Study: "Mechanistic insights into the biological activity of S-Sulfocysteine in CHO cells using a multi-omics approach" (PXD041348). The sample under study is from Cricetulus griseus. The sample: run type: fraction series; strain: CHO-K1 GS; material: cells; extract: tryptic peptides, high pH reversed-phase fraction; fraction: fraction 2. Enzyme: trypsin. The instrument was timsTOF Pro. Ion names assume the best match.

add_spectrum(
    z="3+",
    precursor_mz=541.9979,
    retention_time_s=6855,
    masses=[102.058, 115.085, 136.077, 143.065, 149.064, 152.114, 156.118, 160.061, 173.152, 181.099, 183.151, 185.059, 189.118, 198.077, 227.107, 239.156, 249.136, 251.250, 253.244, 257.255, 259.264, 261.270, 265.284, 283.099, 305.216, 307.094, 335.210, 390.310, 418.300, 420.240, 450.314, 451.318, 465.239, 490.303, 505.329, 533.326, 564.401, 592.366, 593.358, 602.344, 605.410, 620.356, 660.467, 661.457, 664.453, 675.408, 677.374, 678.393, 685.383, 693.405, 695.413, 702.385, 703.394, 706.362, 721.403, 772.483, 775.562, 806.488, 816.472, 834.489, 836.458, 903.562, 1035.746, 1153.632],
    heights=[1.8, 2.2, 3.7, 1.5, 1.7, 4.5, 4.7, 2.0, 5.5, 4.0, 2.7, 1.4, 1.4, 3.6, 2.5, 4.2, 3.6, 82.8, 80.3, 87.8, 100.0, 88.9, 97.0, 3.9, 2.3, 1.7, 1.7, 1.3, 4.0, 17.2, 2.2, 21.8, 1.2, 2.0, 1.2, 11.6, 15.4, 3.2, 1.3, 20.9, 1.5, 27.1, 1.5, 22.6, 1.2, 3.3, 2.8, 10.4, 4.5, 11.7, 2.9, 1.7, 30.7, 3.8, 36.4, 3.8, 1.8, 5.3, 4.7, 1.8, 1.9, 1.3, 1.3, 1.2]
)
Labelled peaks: {"b4": 721.403, "b4-18": 703.394, "b3": 620.356, "y3": 661.457, "y1": 451.318, "b3-18": 602.344, "b1": 420.240, "y2": 564.401, "a4": 693.405, "b2": 533.326, "a5": 806.488, "b5-18": 816.472, "y4-18": 772.483, "a3": 592.366, "cleaved tag": 305.216, "b5": 834.489, "a2": 505.329}
Candidates, best first:
* [+304.2071]-DISTLEPLK[+304.2071] 50%
* [+304.2071]-DLSTIEPLK[+304.2071] 50%
I/L variants: identical fragment masses.